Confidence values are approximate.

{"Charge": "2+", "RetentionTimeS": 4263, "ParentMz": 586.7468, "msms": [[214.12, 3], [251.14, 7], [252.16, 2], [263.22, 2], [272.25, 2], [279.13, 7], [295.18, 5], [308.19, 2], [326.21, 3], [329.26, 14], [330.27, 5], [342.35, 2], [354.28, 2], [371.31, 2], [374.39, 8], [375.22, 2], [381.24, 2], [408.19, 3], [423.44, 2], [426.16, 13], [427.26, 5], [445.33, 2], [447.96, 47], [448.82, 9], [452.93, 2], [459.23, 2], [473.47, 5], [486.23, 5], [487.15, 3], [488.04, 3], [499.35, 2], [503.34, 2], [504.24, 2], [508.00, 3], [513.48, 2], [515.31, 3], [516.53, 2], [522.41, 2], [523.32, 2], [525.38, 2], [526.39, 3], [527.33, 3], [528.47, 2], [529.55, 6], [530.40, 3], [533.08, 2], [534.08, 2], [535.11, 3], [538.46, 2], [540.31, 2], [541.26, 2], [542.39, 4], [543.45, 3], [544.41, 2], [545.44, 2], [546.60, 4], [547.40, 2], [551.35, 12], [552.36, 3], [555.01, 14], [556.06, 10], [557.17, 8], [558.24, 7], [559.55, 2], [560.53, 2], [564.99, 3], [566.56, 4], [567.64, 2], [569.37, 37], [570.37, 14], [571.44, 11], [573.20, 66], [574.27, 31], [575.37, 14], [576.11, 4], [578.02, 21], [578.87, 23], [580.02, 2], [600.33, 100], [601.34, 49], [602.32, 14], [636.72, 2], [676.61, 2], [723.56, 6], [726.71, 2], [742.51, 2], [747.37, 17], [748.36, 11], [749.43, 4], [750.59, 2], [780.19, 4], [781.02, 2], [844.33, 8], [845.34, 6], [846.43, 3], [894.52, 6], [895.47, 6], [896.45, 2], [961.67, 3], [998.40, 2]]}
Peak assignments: 329.26 y3 | 503.34 y4 | 600.33 y5 | 747.37 y6 | 894.52 y7 | 447.96 y7++ | 279.13 b2 | 426.16 b3 | 573.20 b4 | 844.33 b6 | 214.12 y2-H2O | 486.23 y4-NH3 | 408.19 b3-H2O | 251.14 a2 | 578.02 p-H2O++ | 574.27 b4 isotope | 601.34 y5 isotope
Peptide candidates:
* DYFM(ox)PC(pam)PGR, fairly high
Mods: oxidation on M4 and propionamide on C6
Precursor mass error: -0.0 ppm
Matched intensity: 51%
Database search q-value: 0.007
Taxon: Homo sapiens
Neutral mass: 1171.479 Da

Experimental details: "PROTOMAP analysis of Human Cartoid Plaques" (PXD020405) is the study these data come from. Organism: Homo sapiens. Protein digestion was performed with trypsin. Precursors were fragmented using CID. Fragment tolerance: 0.5 m/z.